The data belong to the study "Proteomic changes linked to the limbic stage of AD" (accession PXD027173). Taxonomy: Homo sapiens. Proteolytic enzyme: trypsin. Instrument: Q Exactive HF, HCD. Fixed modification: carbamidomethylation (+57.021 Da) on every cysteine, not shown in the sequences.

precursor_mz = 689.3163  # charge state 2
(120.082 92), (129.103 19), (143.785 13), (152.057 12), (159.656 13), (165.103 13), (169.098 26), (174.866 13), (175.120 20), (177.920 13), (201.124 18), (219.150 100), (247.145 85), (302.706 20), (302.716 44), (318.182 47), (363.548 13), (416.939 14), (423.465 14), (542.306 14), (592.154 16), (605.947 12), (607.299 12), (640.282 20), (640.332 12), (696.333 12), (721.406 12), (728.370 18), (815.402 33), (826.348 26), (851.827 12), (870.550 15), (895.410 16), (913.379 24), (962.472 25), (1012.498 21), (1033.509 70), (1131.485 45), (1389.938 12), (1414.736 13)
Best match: FVAFSGEGQS[+79.9663]LR - very high, 99%
Molecular formula: C58H89N16O21P; Monoisotopic mass: 1376.6126 Da; Error: +4.0 ppm; Matched intensity: 61%; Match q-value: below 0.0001; Protein match: Ubiquitin recognition factor in ER-associated degradation protein 1 (UFD1, Q92890); Neutral mass: 1376.618 Da; Residues the ladder does not order: F1-V2, G6-E7, G8-L11
Fragment ions:
immonium F: 120.082
y1: 175.120
a2: 219.150
b2: 247.145
b3: 318.182
y5-H3PO4: 542.306
y5: 640.282
precursor-H3PO4++: 640.332
y7-H3PO4: 728.370
y8-H3PO4: 815.402
y7: 826.348
y8: 913.379
y9-H3PO4: 962.472
y10-H3PO4: 1033.509
y10: 1131.485